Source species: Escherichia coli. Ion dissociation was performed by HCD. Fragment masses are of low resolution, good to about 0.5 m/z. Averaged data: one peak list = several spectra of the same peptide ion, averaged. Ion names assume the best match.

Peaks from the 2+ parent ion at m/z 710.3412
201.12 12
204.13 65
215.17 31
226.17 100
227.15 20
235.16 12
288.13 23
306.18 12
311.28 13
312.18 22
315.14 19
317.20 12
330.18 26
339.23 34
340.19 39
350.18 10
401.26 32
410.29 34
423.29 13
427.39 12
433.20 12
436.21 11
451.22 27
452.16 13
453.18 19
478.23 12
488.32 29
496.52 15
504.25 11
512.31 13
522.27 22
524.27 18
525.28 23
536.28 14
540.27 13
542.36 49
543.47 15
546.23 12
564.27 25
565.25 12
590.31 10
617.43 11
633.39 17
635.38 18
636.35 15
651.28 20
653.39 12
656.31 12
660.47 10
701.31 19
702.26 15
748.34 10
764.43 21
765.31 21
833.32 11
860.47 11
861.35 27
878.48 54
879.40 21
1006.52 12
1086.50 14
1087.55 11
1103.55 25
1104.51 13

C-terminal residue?
N, that is, asparagine.

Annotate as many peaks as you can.
204.13 (y(2)), 215.17 (b(2)), 312.18 (b(3)-H2O), 317.20 (y(3)), 330.18 (b(3)), 401.26 (b(4)), 525.28 (y(5)-NH3), 536.28 (a(5)), 542.36 (y(5)), 543.47 (y(5) isotope), 546.23 (b(5)-H2O), 564.27 (b(5)), 565.25 (b(5) isotope), 617.43 (b(6)-H2O), 635.38 (b(6)), 656.31 (y(6)), 701.31 (p-H2O++), 764.43 (b(7)), 860.47 (b(8)-H2O), 878.48 (b(8)), 879.40 (b(8) isotope), 1086.50 (b(10)-NH3), 1087.55 (b(10)-NH3 isotope), 1103.55 (b(10)), 1104.51 (b(10) isotope)

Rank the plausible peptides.
ITDAYAENPQIAN
Certainty: 0.99

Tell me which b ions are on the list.
b2, b3, b4, b5, b6, b7, b8 and b10.